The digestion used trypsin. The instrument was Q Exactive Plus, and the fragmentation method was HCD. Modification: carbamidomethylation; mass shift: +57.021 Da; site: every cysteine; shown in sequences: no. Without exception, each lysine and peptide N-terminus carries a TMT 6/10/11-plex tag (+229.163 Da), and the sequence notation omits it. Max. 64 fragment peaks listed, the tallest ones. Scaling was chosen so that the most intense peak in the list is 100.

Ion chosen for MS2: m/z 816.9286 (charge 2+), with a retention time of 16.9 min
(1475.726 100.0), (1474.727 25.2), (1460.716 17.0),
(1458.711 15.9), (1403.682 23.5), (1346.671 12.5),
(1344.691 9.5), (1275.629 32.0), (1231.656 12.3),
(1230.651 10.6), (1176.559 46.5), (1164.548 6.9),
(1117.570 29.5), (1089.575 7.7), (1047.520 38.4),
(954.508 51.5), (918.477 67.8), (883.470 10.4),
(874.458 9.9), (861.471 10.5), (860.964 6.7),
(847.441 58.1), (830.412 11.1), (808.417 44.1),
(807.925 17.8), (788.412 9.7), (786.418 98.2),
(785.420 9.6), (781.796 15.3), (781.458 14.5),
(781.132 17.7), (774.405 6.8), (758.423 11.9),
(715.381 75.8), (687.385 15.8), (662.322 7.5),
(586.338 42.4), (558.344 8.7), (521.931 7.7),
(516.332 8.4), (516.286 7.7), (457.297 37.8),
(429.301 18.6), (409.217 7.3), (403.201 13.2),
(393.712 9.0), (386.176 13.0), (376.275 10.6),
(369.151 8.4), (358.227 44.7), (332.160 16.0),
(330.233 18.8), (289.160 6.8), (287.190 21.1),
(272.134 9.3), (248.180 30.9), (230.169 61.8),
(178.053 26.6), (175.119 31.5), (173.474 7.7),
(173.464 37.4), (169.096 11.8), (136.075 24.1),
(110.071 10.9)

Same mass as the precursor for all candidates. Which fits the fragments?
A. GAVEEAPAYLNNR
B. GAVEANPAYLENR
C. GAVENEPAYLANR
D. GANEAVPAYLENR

Which one? A, GAVEEAPAYLNNR. Tally of matched b and y ions: 21 for A, 11 for B, 11 for C and 7 for D.

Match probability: 99%
Fragment matches: 786.418 b6, 715.381 b5, 918.477 y8, 230.169 cleaved tag, 847.441 y7, 954.508 b8, 1176.559 y10, 358.227 b2, 808.417 p-NH3 2+, 586.338 b4, 1047.520 y9, 457.297 b3, 1275.629 y11, 175.119 y1, 1117.570 b9, 136.075 immonium Y, 287.190 b1, 330.233 a2, 429.301 a3, 807.925 p-H2O 2+, 332.160 internal-PAY, 687.385 a5, 403.201 y3, 386.176 y3-NH3, 1346.671 y12, 1231.656 b10 isotope, 758.423 a6, 169.096 internal-AP, 830.412 y7-NH3, 1230.651 b10, 883.470 b7, 1344.691 b11, 272.134 y2-NH3, 558.344 a4, 516.286 y4, 1089.575 a9, 662.322 y5-NH3, 289.160 y2